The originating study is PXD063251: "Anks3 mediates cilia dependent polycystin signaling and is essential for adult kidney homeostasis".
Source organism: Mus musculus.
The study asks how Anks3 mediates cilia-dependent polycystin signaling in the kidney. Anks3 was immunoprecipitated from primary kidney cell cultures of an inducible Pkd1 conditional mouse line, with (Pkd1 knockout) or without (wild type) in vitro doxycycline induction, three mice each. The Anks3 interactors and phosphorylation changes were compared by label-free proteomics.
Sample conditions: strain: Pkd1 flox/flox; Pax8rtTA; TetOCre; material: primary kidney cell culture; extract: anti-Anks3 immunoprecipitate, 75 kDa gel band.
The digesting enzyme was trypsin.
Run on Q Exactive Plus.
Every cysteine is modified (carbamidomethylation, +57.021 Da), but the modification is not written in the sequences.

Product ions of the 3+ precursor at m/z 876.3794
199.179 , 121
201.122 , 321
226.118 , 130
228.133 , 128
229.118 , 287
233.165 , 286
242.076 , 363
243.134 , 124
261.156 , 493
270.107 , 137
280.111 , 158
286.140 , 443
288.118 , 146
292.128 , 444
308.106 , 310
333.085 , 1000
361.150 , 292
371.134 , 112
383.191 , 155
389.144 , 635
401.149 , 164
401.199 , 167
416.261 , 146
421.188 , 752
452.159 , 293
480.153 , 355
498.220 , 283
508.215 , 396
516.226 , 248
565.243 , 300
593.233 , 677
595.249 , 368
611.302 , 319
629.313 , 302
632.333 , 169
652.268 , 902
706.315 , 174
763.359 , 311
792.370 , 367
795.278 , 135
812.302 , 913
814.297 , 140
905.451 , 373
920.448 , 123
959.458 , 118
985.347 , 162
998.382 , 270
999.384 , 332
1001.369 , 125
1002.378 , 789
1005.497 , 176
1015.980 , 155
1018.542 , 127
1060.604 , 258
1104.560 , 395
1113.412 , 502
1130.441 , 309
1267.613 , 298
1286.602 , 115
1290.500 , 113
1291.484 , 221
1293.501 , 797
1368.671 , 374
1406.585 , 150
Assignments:
b3 333.085
y7 812.302
y6 652.268
y10 1293.501
y8 1002.378
y3 421.188
b5 593.233
y9-NH3 1113.412
y2 261.156
YQ internal 292.128
DLG internal 286.140
y4 508.215
y5 595.249
b4 480.153
ID-CO internal 201.122
CF internal 308.106
y9 1130.441
a5 565.243
a4 452.159
ID internal 229.118
b6 706.315
y8-NH3 985.347
CF-CO internal 280.111
y11 1406.585
GTE internal 288.118
GTE-H2O internal 270.107
y7-NH3 795.278
EI internal 243.134
Putative peptide: GDCFIIDLGTEIYQW(kyn)CGSSCNK
P(correct): 90%
Mods: oxidation to kynurenine on W15; Formula: C111H167N29O39S3; Matched intensity: 58%; Backbone bonds with an ion: 14 of 21; Protein: Scinderin (Scin, Q60604); Protein's organism: Mus musculus; Residues the ladder does not order: G1-C3, D7-E11, N21-K22